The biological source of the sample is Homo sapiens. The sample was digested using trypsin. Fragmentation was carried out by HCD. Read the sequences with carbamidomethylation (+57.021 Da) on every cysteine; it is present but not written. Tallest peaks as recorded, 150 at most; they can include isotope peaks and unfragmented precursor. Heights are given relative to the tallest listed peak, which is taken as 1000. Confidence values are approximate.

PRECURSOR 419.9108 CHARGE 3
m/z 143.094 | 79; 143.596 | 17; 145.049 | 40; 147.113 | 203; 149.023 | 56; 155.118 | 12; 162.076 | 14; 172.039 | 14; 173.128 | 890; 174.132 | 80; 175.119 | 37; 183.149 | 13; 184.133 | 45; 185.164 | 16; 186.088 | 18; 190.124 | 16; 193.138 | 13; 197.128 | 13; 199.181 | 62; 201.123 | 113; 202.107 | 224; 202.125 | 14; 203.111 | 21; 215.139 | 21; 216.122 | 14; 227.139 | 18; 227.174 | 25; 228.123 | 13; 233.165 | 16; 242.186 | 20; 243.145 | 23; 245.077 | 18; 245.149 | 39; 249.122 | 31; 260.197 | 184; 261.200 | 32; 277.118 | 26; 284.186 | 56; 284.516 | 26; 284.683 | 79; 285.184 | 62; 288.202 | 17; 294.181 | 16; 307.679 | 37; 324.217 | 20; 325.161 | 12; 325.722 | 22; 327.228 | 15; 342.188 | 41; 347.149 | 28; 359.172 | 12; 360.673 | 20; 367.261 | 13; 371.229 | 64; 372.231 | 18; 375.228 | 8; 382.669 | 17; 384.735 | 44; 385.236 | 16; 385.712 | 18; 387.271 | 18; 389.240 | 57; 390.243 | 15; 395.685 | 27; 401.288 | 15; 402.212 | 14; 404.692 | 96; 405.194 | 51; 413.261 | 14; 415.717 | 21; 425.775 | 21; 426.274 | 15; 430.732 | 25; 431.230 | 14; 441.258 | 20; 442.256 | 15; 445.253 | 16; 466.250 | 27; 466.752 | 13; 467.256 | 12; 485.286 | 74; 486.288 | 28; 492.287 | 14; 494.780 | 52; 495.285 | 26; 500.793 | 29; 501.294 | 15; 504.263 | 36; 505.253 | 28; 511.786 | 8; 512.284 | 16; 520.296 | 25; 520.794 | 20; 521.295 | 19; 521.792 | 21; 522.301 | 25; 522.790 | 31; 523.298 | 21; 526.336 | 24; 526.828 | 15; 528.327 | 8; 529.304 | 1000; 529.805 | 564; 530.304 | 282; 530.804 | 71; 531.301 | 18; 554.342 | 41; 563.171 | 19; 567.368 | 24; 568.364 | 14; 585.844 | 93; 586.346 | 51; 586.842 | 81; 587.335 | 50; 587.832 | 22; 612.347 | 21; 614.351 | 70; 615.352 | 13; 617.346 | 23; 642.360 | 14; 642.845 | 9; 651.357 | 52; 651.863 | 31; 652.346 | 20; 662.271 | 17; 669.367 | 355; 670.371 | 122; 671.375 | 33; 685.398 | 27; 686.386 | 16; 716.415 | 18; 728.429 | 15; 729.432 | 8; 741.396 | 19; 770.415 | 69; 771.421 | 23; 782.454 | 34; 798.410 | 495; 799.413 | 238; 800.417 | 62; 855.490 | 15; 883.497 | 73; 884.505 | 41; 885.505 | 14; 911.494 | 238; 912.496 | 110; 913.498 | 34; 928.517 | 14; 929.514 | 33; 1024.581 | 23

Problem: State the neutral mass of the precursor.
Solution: (m/z − 1.00728) × 3 = 1256.711 Da.

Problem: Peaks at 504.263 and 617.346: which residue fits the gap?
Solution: Measured gap 113.083 versus residue mass 113.084: a match to leucine or isoleucine (L/I).

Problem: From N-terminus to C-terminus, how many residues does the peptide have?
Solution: The peptide has 11 residues.

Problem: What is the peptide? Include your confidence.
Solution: SLGQRVLDELK [0.99]

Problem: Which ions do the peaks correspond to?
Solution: 147.113: y1 | 173.128: a2 | 174.132: a2 M+1 | 186.088: internal GQ | 201.123: b2 | 202.125: b2 M+1 | 242.186: y2-H2O | 245.077: internal DE | 260.197: y2 | 261.200: y2 M+1 | 342.188: internal GQR | 371.229: y3-H2O | 372.231: y3-H2O M+1 | 389.240: y3 | 390.243: y3 M+1 | 441.258: internal GQRV | 500.793: y8²⁺ | 501.294: y8²⁺ M+1 | 504.263: y4 | 520.296: y9-H2O²⁺ | 520.794: y9-H2O²⁺ M+1 | 521.295: y9-H2O²⁺ M+2 | 521.792: y9-H2O²⁺ M+3 | 529.304: y9²⁺ | 529.805: y9²⁺ M+1 | 530.304: y9²⁺ M+2 | 530.804: y9²⁺ M+3 | 585.844: y10²⁺ | 586.346: y10²⁺ M+1 | 617.346: y5 | 716.415: y6 | 855.490: y7-NH3

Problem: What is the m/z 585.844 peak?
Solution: Peak at m/z 585.844, assigned y10²⁺: the last 10 residues (LGQRVLDELK), charge 2+.

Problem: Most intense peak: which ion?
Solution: The signal at m/z 529.304 is annotated y9²⁺: the last 9 residues (GQRVLDELK), charge 2+.

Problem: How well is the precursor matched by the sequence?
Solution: Calculated m/z 419.9102 implies an error of +1.4 ppm.